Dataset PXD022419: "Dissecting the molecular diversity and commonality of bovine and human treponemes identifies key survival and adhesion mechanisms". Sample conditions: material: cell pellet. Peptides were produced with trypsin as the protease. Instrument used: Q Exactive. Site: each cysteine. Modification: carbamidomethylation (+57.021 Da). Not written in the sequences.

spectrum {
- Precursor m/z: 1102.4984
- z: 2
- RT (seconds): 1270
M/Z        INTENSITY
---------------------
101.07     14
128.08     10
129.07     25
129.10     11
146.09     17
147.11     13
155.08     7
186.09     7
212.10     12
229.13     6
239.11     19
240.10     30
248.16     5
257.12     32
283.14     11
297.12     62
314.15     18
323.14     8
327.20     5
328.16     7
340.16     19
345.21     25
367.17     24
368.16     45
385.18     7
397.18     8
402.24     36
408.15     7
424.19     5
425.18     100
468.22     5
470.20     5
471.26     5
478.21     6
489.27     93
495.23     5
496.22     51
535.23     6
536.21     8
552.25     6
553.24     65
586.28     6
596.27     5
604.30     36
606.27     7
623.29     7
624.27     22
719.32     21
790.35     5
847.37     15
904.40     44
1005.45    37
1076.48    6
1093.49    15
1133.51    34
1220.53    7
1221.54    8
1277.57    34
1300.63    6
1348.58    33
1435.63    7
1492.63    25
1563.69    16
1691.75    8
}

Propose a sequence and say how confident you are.
QQGAGAGAAGSAGSGATGGADDSGPTK
ID confidence: confident, 99%
Not ruled out: none found

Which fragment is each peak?
m/z 101.07: a1
m/z 129.07: int. GA
m/z 129.10: y1-H2O
m/z 147.11: y1
m/z 155.08: int. GP
m/z 186.09: int. QG
m/z 229.13: a2
m/z 239.11: b2-H2O
m/z 240.10: b2-NH3
m/z 248.16: y2
m/z 257.12: b2
m/z 297.12: b3-NH3
m/z 314.15: b3
m/z 327.20: y3-H2O
m/z 345.21: y3
m/z 367.17: b4-H2O
m/z 368.16: b4-NH3
m/z 385.18: b4
m/z 402.24: y4
m/z 424.19: b5-H2O
m/z 425.18: b5-NH3
m/z 471.26: y5-H2O
m/z 489.27: y5
m/z 495.23: b6-H2O
m/z 496.22: b6-NH3
m/z 552.25: b7-H2O
m/z 553.24: b7-NH3
m/z 586.28: y6-H2O
m/z 604.30: y6
m/z 623.29: b8-H2O
m/z 624.27: b8-NH3
m/z 719.32: y7
m/z 790.35: y8
m/z 847.37: y9
m/z 904.40: y10
m/z 1005.45: y11
m/z 1076.48: y12
m/z 1093.49: precursor-H2O++
m/z 1133.51: y13
m/z 1220.53: y14
m/z 1277.57: y15
m/z 1348.58: y16
m/z 1435.63: y17
m/z 1563.69: y19
m/z 1691.75: y21